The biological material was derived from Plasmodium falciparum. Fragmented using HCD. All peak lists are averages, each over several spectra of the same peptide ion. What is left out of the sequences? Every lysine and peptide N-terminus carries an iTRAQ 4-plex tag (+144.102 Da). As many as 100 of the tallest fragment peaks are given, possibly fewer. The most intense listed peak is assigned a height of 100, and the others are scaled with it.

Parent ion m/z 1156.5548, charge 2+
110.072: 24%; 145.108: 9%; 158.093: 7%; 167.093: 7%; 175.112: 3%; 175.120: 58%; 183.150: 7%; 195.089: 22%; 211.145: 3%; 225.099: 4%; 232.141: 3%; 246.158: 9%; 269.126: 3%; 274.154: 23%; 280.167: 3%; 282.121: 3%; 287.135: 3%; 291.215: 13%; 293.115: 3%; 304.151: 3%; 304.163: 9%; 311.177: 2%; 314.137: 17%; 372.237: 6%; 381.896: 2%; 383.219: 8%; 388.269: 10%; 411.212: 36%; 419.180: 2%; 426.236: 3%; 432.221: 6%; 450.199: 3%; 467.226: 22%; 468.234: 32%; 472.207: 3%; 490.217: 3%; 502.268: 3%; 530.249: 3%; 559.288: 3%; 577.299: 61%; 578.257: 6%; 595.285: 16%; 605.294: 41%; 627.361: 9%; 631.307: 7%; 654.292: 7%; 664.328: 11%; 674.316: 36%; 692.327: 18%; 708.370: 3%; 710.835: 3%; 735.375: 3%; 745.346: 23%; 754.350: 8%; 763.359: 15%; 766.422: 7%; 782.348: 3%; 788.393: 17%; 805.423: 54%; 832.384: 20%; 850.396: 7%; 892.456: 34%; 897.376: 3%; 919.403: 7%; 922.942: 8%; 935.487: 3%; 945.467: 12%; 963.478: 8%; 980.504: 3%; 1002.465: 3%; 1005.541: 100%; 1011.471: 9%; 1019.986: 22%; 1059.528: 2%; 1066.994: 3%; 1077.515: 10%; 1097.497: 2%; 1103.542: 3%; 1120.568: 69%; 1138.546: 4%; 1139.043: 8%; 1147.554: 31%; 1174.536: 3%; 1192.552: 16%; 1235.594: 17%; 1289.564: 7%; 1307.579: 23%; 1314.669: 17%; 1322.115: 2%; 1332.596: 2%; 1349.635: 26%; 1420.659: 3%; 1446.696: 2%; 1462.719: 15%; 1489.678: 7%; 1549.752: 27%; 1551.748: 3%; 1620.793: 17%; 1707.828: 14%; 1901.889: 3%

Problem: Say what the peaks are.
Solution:
| m/z | ion |
|---|---|
| 110.072 | imm H |
| 145.108 | tag ion |
| 158.093 | y1-17 |
| 167.093 | internal-HG-28 |
| 175.120 | y1 |
| 183.150 | internal-PL-28 |
| 195.089 | internal-HG |
| 211.145 | internal-PL |
| 225.099 | internal-HS |
| 246.158 | a1 |
| 274.154 | b1 |
| 282.121 | internal-GHS |
| 287.135 | y2-17 |
| 293.115 | internal-YE |
| 304.163 | y2 |
| 383.219 | a2 |
| 411.212 | b2 |
| 419.180 | internal-HGHS |
| 426.236 | internal-SPLQ |
| 450.199 | y3-17 |
| 467.226 | y3 |
| 468.234 | b3 |
| 502.268 | internal-PLQY |
| 577.299 | a4 |
| 578.257 | y4-17 |
| 595.285 | y4 |
| 605.294 | b4 |
| 631.307 | internal-PLQYE |
| 654.292 | b11(2+) |
| 664.328 | a5 |
| 674.316 | b5-18 |
| 692.327 | b5 |
| 708.370 | y5 |
| 710.835 | b12(2+) |
| 735.375 | a6 |
| 745.346 | b6-18 |
| 754.350 | b13(2+) |
| 763.359 | b6 |
| 788.393 | y6-17 |
| 805.423 | y6 |
| 832.384 | b7-18 |
| 850.396 | b7 |
| 892.456 | y7 |
| 922.942 | y16(2+) |
| 935.487 | a8 |
| 945.467 | b8-18 |
| 963.478 | b8 |
| 1005.541 | y8 |
| 1011.471 | y18-17(2+) |
| 1019.986 | y18(2+) |
| 1077.515 | b9 |
| 1103.542 | y9-17 |
| 1120.568 | y9 |
| 1147.554 | parent-18(2+) |
| 1174.536 | b10-18 |
| 1192.552 | b10 |
| 1235.594 | y10 |
| 1289.564 | b11-18 |
| 1307.579 | b11 |
| 1349.635 | y11 |
| 1420.659 | b12 |
| 1462.719 | y12 |
| 1489.678 | b13-18 |
| 1549.752 | y13 |
| 1620.793 | y14 |
| 1707.828 | y15 |
| 1901.889 | y17 |

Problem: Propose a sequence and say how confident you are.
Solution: EHGHSASLNDDLSPLQYER
Certainty: 99%